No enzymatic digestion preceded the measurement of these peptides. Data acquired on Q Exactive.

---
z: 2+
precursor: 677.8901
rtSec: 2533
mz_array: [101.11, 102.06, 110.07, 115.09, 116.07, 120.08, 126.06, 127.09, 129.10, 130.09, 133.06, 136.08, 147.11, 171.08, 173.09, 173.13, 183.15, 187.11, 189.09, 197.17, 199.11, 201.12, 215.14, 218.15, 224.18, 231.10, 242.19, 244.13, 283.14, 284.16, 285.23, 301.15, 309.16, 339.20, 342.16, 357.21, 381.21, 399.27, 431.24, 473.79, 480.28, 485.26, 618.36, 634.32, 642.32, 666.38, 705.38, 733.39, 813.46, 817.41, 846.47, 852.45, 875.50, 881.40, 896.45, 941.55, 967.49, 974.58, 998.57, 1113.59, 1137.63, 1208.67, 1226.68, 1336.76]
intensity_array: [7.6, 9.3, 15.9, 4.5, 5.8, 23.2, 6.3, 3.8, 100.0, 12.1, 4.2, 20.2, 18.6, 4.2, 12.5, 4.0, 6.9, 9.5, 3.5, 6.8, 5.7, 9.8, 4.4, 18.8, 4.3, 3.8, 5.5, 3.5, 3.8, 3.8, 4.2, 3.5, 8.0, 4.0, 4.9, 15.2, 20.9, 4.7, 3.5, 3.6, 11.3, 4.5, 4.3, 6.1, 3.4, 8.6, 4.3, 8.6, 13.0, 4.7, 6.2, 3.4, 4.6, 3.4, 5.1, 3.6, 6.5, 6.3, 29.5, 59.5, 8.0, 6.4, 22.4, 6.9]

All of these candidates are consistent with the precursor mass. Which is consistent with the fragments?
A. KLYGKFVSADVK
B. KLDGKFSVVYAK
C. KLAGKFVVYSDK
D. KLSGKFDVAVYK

Option B. Match counts for b and y ions: 5 for A, 16 for B, 5 for C and 7 for D.

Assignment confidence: 99%
Peak assignments: 129.10 = y(1)-H2O, 1113.59 = y(10), 998.57 = y(9), 120.08 = imm(F), 1226.68 = y(11), 381.21 = y(3), 136.08 = imm(Y), 218.15 = y(2), 147.11 = y(1), 357.21 = b(3), 813.46 = y(7), 130.09 = y(1)-NH3, 480.28 = y(4), 201.12 = y(2)-NH3, 187.11 = int SV, 666.38 = y(6), 1137.63 = b(10), 101.11 = a(1), 1208.67 = b(11), 974.58 = b(9), 242.19 = b(2), 875.50 = b(8), 224.18 = b(2)-H2O, 339.20 = b(3)-H2O, 941.55 = y(8), 301.15 = int DGK